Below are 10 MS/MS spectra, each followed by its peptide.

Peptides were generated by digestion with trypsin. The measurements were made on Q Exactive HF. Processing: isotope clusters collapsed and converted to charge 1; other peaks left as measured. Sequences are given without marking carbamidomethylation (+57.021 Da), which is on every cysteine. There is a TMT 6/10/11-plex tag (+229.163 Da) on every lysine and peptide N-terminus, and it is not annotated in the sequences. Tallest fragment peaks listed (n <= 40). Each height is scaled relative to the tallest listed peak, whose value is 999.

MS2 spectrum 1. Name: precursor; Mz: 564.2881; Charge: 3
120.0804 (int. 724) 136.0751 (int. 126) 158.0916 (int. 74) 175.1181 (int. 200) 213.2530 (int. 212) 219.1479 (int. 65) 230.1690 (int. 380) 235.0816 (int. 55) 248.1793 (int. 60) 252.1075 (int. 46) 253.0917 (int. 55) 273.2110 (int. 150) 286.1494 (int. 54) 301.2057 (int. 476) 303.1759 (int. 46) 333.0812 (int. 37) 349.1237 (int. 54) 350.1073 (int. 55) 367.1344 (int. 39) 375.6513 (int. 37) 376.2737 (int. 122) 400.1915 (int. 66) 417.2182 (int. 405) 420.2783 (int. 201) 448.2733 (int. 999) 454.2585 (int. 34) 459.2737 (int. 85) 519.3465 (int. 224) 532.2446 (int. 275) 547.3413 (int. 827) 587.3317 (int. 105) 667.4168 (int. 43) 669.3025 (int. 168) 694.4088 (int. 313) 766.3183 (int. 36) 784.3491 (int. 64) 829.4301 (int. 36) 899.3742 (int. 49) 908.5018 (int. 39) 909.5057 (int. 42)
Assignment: AFVFVDNHDNQR (near certain, 99%)
Monoisotopic mass: 1689.8426 Da
Residues whose order the peaks leave open: V5-D6
Peaks accounted for: imm(F) = 120.0804, y1-NH3+ = 158.0916, y1+ = 175.1181, whole tag = 230.1690, int. NH = 252.1075, int. HD = 253.0917, a1+ = 273.2110, y2-NH3+ = 286.1494, b1+ = 301.2057, y2+ = 303.1759, int. DNH = 367.1344, y3-NH3+ = 400.1915, y3+ = 417.2182, a2+ = 420.2783, b2+ = 448.2733, a3+ = 519.3465, y4+ = 532.2446, b3+ = 547.3413, y5+ = 669.3025, b4+ = 694.4088, y6-NH3+ = 766.3183, b6+ = 908.5018, b6+ isotope = 909.5057

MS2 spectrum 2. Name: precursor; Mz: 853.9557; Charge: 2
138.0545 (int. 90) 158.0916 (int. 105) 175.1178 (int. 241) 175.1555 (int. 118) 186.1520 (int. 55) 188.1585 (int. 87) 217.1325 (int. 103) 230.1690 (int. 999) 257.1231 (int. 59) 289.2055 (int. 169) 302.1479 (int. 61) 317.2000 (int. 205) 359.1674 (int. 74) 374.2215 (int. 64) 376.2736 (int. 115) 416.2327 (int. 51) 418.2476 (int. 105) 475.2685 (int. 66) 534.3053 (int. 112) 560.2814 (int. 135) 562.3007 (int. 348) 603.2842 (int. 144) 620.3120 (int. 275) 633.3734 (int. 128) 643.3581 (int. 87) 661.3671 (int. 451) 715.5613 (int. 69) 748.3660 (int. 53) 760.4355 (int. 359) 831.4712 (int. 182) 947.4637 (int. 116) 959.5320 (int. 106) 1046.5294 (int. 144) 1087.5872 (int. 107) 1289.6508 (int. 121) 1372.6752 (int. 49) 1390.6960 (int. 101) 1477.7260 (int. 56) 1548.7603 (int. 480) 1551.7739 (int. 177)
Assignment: STGSVVAQQPFGGSR (near certain, 99%)
Monoisotopic mass: 1705.8950 Da
Residues whose order the peaks leave open: P10-S14
Peaks accounted for: y1-NH3+ = 158.0916, y1+ = 175.1178, whole tag = 230.1690, int. QQ = 257.1231, a1+ = 289.2055, int. PFG = 302.1479, b1+ = 317.2000, y4-NH3+ = 359.1674, b2+ = 418.2476, b3+ = 475.2685, a4+ = 534.3053, b4+ = 562.3007, y6-NH3+ = 603.2842, y6+ = 620.3120, a5+ = 633.3734, b5-H2O+ = 643.3581, b5+ = 661.3671, y7+ = 748.3660, b6+ = 760.4355, b7+ = 831.4712, y9+ = 947.4637, b8+ = 959.5320, y10+ = 1046.5294, b9+ = 1087.5872, y13+ = 1289.6508, y14+ = 1390.6960

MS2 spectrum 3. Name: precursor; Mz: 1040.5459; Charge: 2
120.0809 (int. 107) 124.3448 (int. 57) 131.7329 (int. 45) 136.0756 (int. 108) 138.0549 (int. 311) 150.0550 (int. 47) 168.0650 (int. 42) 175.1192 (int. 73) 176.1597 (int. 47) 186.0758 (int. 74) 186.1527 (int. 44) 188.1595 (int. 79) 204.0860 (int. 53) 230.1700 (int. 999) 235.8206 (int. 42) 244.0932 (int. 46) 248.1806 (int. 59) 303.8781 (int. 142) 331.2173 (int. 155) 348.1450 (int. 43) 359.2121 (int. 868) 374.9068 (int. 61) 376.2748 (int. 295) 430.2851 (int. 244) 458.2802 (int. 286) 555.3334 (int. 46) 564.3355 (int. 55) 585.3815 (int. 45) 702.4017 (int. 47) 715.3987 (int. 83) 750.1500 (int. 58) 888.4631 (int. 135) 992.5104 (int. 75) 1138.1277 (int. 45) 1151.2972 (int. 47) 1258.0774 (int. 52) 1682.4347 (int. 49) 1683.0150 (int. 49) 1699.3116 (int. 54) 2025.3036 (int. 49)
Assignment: EVPFADLSPMEAGMK (near certain, 99%)
Monoisotopic mass: 2079.0786 Da
Residues whose order the peaks leave open: A5-D6, L7-S8, P9-A12, G13-M14
Peaks accounted for: imm(F) = 120.0809, whole tag = 230.1700, a1+ = 331.2173, b1+ = 359.2121, y1+ = 376.2748, a2+ = 430.2851, b2+ = 458.2802, b3+ = 555.3334, y3+ = 564.3355, b4+ = 702.4017, b6+ = 888.4631, y7+ = 992.5104

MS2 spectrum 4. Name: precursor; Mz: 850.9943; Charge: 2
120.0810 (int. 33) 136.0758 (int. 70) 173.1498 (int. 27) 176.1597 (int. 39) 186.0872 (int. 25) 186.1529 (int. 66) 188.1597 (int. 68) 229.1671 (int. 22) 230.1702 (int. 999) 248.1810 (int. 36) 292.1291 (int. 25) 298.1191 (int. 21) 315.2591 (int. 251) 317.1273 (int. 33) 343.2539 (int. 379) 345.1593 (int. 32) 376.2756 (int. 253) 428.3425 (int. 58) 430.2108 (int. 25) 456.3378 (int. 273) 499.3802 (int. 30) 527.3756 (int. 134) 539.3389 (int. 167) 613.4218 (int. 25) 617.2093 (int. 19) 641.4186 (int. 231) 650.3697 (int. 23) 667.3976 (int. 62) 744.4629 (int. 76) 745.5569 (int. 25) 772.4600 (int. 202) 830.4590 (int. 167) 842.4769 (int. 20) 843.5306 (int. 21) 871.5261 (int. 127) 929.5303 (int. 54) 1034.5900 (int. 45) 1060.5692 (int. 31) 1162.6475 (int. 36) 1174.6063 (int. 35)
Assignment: LLANMVYQYK (near certain, 99%)
Monoisotopic mass: 1699.9737 Da
Residues whose order the peaks leave open: none
Peaks accounted for: imm(Y) = 136.0758, int. AN = 186.0872, whole tag = 230.1702, int. YQ = 292.1291, a1+ = 315.2591, int. ANM = 317.1273, b1+ = 343.2539, int. NMV = 345.1593, y1+ = 376.2756, a2+ = 428.3425, int. LANM = 430.2108, b2+ = 456.3378, a3+ = 499.3802, b3+ = 527.3756, y2+ = 539.3389, a4+ = 613.4218, b4+ = 641.4186, y3-NH3+ = 650.3697, y3+ = 667.3976, a5+ = 744.4629, b5+ = 772.4600, y4+ = 830.4590, p-NH3++ = 842.4769, a6+ = 843.5306, b6+ = 871.5261, y5+ = 929.5303, b7+ = 1034.5900, y6+ = 1060.5692, b8+ = 1162.6475, y7+ = 1174.6063

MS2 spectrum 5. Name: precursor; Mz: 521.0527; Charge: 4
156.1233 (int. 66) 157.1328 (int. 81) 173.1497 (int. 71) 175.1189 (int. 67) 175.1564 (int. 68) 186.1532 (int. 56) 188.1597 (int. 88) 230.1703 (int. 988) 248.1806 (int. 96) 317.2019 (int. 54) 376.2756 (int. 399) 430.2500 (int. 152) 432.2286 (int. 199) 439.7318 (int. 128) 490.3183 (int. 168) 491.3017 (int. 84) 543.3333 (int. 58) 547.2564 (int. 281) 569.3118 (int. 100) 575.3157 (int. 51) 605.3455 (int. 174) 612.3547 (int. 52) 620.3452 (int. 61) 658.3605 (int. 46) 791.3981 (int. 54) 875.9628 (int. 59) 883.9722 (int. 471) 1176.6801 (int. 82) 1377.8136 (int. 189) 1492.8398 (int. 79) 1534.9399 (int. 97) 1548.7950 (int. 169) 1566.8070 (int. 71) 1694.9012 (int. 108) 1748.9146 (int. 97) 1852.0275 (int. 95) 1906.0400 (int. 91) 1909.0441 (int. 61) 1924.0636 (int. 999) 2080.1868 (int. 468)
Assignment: SDDKAEKEDK (near certain, 99%)
Monoisotopic mass: 2080.1823 Da
Residues whose order the peaks leave open: K4-K7
Peaks accounted for: whole tag = 230.1703, b1+ = 317.2019, y1+ = 376.2756, b2+ = 432.2286, y2+ = 491.3017, b3+ = 547.2564, b9+++ = 569.3118, y3+ = 620.3452, y7+ = 1534.9399

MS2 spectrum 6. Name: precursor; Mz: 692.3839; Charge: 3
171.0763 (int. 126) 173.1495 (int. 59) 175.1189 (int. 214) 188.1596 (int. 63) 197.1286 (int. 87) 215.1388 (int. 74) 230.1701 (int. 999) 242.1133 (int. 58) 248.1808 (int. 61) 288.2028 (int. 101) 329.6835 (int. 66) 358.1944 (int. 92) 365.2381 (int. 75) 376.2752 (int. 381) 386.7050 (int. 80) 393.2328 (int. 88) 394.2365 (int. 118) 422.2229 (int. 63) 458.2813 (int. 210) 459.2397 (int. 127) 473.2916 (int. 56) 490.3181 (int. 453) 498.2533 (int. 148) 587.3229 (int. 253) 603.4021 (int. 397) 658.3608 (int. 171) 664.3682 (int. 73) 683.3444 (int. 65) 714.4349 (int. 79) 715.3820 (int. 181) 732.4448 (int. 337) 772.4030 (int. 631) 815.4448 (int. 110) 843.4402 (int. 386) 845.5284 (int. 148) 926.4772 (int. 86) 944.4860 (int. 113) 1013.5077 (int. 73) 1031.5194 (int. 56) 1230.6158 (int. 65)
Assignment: LDEAGGATSAQIELNK (near certain, 99%)
Monoisotopic mass: 2074.1312 Da
Residues whose order the peaks leave open: L1-D2, A10-Q11
Peaks accounted for: whole tag = 230.1701, y1+ = 376.2752, b2+ = 458.2813, y2-NH3+ = 473.2916, y2+ = 490.3181, b3+ = 587.3229, y3+ = 603.4021, b4+ = 658.3608, y4-H2O+ = 714.4349, b5+ = 715.3820, y4+ = 732.4448, b6+ = 772.4030, a7+ = 815.4448, b7+ = 843.4402, y5+ = 845.5284, b8-H2O+ = 926.4772, b8+ = 944.4860, b9-H2O+ = 1013.5077, b9+ = 1031.5194, b11+ = 1230.6158

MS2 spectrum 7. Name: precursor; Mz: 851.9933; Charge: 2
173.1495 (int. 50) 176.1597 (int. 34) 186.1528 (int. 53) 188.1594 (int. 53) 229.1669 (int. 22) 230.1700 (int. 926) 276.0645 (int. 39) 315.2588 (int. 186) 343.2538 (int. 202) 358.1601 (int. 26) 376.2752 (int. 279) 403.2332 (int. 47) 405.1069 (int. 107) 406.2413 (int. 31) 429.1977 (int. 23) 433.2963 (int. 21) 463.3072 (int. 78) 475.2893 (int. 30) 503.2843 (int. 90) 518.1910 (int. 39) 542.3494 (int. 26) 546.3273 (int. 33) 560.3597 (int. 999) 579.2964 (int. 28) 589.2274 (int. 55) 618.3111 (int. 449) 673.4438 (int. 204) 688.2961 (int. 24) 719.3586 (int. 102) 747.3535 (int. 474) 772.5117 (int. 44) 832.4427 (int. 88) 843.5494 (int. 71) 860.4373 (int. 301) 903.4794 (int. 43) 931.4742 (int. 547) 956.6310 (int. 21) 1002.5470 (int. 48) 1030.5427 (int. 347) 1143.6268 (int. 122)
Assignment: ICDEIAVIPSK (near certain, 99%)
Monoisotopic mass: 1701.9741 Da
Residues whose order the peaks leave open: none
Peaks accounted for: whole tag = 230.1700, int. CD = 276.0645, a1+ = 315.2588, b1+ = 343.2538, int. DEI = 358.1601, y1+ = 376.2752, int. CDE = 405.1069, int. DEIA = 429.1977, y2+ = 463.3072, a2+ = 475.2893, b2+ = 503.2843, int. CDEI = 518.1910, y3-H2O+ = 542.3494, y3+ = 560.3597, b3+ = 618.3111, y4+ = 673.4438, a4+ = 719.3586, b4+ = 747.3535, y5+ = 772.5117, a5+ = 832.4427, y6+ = 843.5494, b5+ = 860.4373, a6+ = 903.4794, b6+ = 931.4742, y7+ = 956.6310, a7+ = 1002.5470, b7+ = 1030.5427, b8+ = 1143.6268

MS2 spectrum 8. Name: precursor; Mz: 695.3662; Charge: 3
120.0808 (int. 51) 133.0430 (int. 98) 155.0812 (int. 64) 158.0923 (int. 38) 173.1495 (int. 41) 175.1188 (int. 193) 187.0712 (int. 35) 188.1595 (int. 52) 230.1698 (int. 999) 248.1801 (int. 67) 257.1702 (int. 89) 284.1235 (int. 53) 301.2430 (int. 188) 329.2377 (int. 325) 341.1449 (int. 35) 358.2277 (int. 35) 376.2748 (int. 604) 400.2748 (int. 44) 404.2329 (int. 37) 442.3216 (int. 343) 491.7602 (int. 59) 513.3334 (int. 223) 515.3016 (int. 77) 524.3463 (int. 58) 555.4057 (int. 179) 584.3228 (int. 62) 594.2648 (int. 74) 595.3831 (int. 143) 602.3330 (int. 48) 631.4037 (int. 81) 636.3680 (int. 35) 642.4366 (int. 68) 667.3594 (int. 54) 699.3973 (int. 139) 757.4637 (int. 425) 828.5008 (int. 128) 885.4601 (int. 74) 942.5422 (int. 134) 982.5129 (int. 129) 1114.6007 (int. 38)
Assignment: VILSDANCPGEGEHK (near certain, 99%)
Monoisotopic mass: 2083.0774 Da
Residues whose order the peaks leave open: G10-E11, G12-E13
Peaks accounted for: imm(C(cam)) = 133.0430, int. PG = 155.0812, int. DA = 187.0712, whole tag = 230.1698, y2++ = 257.1702, int. PGE = 284.1235, a1+ = 301.2430, b1+ = 329.2377, int. PGEG = 341.1449, y1+ = 376.2748, b2+ = 442.3216, y7++ = 491.7602, y2+ = 513.3334, b3+ = 555.4057, b4+ = 642.4366, y4+ = 699.3973, b5+ = 757.4637, b6+ = 828.5008, y6+ = 885.4601, b7+ = 942.5422, y7+ = 982.5129

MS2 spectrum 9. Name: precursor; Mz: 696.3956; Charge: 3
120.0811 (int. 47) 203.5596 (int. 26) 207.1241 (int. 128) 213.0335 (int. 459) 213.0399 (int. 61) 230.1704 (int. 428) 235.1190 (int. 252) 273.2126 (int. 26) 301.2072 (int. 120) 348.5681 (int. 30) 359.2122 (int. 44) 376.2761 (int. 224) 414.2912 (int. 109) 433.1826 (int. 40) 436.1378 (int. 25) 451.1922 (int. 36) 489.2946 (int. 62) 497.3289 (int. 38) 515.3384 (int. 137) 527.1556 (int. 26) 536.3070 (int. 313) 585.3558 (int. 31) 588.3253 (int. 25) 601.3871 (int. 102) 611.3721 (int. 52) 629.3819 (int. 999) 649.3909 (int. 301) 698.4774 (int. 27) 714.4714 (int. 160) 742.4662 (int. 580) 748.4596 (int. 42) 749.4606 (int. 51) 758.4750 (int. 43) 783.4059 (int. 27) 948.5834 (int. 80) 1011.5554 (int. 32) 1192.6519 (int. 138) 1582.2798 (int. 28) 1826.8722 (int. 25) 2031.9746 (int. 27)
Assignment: ALTNLPHTDFVLCK (near certain, 99%)
Monoisotopic mass: 2086.1651 Da
Residues whose order the peaks leave open: P6-D9
Peaks accounted for: imm(F) = 120.0811, int. PH-CO = 207.1241, whole tag = 230.1704, int. PH = 235.1190, a1+ = 273.2126, b1+ = 301.2072, y1+ = 376.2761, b2+ = 414.2912, int. PHTD = 451.1922, b3-H2O+ = 497.3289, b3+ = 515.3384, y2+ = 536.3070, a4+ = 601.3871, b4-H2O+ = 611.3721, b4+ = 629.3819, y3+ = 649.3909, a5+ = 714.4714, b5+ = 742.4662, y4+ = 748.4596, b9+ = 1192.6519

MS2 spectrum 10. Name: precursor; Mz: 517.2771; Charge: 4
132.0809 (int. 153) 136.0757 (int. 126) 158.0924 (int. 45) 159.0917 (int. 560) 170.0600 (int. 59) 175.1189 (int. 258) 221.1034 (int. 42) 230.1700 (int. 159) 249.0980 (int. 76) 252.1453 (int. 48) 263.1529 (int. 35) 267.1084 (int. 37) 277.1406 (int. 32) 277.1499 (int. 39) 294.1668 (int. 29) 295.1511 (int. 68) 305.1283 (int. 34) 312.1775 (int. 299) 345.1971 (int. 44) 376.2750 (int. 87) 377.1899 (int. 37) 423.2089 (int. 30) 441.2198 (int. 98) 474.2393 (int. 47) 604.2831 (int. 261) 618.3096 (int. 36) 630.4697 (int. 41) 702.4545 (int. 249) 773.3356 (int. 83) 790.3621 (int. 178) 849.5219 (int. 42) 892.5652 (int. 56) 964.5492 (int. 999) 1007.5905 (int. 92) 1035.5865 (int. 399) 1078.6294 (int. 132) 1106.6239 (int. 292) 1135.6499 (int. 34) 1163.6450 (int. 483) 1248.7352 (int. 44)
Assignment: KDFDAAGIWYEHR (near certain, 98%)
Monoisotopic mass: 2065.0787 Da
Residues whose order the peaks leave open: K1-D2
Peaks accounted for: imm(Y) = 136.0757, y1-NH3+ = 158.0924, imm(W) = 159.0917, y1+ = 175.1189, whole tag = 230.1700, int. EH-H2O = 249.0980, int. EH = 267.1084, y2-H2O+ = 294.1668, y2-NH3+ = 295.1511, y2+ = 312.1775, y3-H2O+ = 423.2089, y3+ = 441.2198, y4+ = 604.2831, b2+ = 702.4545, y5-NH3+ = 773.3356, y5+ = 790.3621, b3+ = 849.5219, b4+ = 964.5492, a5+ = 1007.5905, b5+ = 1035.5865, a6+ = 1078.6294, b6+ = 1106.6239, a7+ = 1135.6499, b7+ = 1163.6450